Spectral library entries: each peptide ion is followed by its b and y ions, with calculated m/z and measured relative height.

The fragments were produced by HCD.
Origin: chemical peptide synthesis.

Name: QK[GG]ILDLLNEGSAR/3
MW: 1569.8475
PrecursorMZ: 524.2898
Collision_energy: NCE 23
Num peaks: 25
175.12 1 y1
246.16 2 y2
317.15 22 y6 2+
333.19 5 y3
356.70 2 b5 2+
373.69 10 y7 2+
390.21 48 y4
413.25 17 b6 2+
430.24 2 y8 2+
469.79 13 b7 2+
484.29 2 b3
519.25 35 y5
526.81 7 b8 2+
591.33 10 b9 2+
597.37 2 b4
633.30 100 y6
712.40 12 b5
746.38 9 y7
825.48 59 b6
859.46 1 y8
938.57 20 b7
974.49 2 y9
1052.61 2 b8
1087.57 3 y10
1200.66 3 y11

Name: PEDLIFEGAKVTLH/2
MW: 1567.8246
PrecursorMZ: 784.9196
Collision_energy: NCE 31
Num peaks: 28
156.08 100 y1
227.10 24 b2
269.16 13 y2
342.13 96 b3
370.21 15 y3
455.21 95 b4
469.28 10 y4
501.27 4 y9 2+
557.82 2 y10 2+
568.30 29 b5
597.37 8 y5
668.41 5 y6
671.87 8 y12 2+
715.37 8 b6
725.43 32 y7
736.39 6 y13 2+
844.41 7 b7
854.47 23 y8
972.47 4 b9
1001.54 79 y9
1100.56 3 b10
1114.63 23 y10
1199.63 7 b11
1227.71 6 y11
1300.68 5 b12
1342.74 10 y12
1413.76 10 b13
1471.78 2 y13

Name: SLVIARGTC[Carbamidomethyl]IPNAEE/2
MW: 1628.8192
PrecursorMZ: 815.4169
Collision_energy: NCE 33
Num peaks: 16
148.06 16 y1
201.12 21 b2
277.10 8 y2
300.19 15 b3
462.18 4 y4
559.24 57 y5
640.41 8 b6
672.32 5 y6
677.37 8 b13 2+
798.48 7 b8
958.51 30 b9
1071.60 100 b10
1217.56 8 y11
1282.69 11 b12
1330.64 7 y12
1353.73 9 b13

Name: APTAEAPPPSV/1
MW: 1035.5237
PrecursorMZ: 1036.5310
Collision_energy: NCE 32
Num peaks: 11
169.10 1 b2
270.14 2 b3
302.17 9 y3
341.18 1 b4
399.22 32 y4
470.22 7 b5
496.28 100 y5
541.26 7 b6
567.31 4 y6
638.31 5 b7
735.37 2 b8

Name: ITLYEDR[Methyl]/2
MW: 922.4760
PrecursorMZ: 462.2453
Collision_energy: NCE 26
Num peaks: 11
189.13 7 y1
215.14 37 b2
298.64 1 y4 2+
304.16 7 y2
328.22 1 b3
355.18 8 y5 2+
405.70 3 y6 2+
433.20 18 y3
596.27 61 y4
709.35 100 y5
810.40 51 y6

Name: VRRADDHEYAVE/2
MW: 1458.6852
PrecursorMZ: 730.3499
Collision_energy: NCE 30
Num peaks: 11
247.13 6 y2
425.72 12 b7 2+
490.24 38 b8 2+
571.77 26 b9 2+
598.34 29 b5
607.29 65 b10 2+
656.82 56 b11 2+
713.37 100 b6
747.33 80 y6
862.36 7 y7
979.47 8 b8

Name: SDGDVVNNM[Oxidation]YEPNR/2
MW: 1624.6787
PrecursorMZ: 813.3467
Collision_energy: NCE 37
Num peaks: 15
175.12 17 y1
203.07 36 b2
260.09 16 b3
289.16 3 y2
375.11 65 b4
386.21 100 y3
474.18 19 b5
515.26 18 y4
573.25 2 b6
678.32 22 y5
825.36 7 y6
939.40 9 y7
1053.44 20 y8
1152.51 13 y9
1251.58 2 y10

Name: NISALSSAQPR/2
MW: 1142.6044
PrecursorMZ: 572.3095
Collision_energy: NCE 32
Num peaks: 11
228.13 27 b2
272.17 9 y2
315.17 4 b3
386.20 4 b4
400.23 3 y3
471.27 6 y4
558.30 12 y5
645.33 40 y6
758.42 26 y7
829.45 22 y8
916.48 100 y9